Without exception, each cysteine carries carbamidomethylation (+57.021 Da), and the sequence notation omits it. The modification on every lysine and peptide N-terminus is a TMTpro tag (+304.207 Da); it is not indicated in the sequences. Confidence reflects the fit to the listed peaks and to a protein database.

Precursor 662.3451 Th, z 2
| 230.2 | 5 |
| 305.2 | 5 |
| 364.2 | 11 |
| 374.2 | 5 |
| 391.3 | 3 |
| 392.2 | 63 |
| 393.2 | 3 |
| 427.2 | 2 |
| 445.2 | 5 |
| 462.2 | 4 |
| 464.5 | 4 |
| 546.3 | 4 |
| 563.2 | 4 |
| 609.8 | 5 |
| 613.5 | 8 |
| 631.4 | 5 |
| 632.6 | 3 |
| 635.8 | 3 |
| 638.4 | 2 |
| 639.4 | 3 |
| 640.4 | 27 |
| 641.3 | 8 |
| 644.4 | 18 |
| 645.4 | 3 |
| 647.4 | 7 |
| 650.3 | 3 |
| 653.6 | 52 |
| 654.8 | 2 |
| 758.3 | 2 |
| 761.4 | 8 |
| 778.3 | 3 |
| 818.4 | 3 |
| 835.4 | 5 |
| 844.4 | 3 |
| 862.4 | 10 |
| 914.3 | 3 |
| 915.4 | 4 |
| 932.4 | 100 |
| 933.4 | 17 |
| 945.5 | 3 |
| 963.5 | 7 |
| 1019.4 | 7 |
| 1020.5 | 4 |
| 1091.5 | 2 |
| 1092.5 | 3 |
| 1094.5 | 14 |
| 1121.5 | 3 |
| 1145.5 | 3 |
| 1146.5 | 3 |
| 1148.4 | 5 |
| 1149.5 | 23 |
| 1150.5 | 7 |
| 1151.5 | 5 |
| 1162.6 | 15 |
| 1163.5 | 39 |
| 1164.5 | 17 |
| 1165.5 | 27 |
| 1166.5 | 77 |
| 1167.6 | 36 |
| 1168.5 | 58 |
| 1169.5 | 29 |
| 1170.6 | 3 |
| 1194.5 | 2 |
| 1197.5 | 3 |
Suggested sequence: SPGNTTTGER
Assignment confidence: confident
Precursor error: +0.4 ppm; Explained intensity: 42%; Bonds covered: 8 of 9; Residues whose order the peaks leave open: N4-T5
Annotation:
* 462.2 = y(4)+
* 563.2 = y(5)+ +T
* 778.3 = y(7)+ +NT
* 835.4 = y(8)+ +G
* 932.4 = y(9)+ +P
* 392.2 = b(1)+ +S
* 546.3 = b(3)+ +PG
* 761.4 = b(5)+ +NT
* 862.4 = b(6)+ +T
* 963.5 = b(7)+ +T
* 1020.5 = b(8)+ +G
* 1149.5 = b(9)+ +E
* 445.2 = y(4)-NH3+
* 818.4 = y(8)-NH3+
* 914.3 = y(9)-H2O+
* 915.4 = y(9)-NH3+
* 844.4 = b(6)-H2O+
* 945.5 = b(7)-H2O+
* 364.2 = a(1)+
* 653.6 = p-H2O++
* 393.2 = b(1)+ isotope
* 933.4 = y(9)+ isotope
* 1150.5 = b(9)+ isotope

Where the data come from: The sample under study is from Homo sapiens. Sample details: strain: HEK293; material: streptavidin pulldown of cell lysate; extract: biotinylated proteins (BASU proximity labelling, streptavidin enrichment); mixed conditions: ZIKV sfRNA-BoxB or control RNA motif, Zika virus or mock infection. Protease used: trypsin. The peptide ions were fragmented by CID; the mass spectrometer was Q Exactive HF. Expect fragment mass errors of up to 0.5 m/z.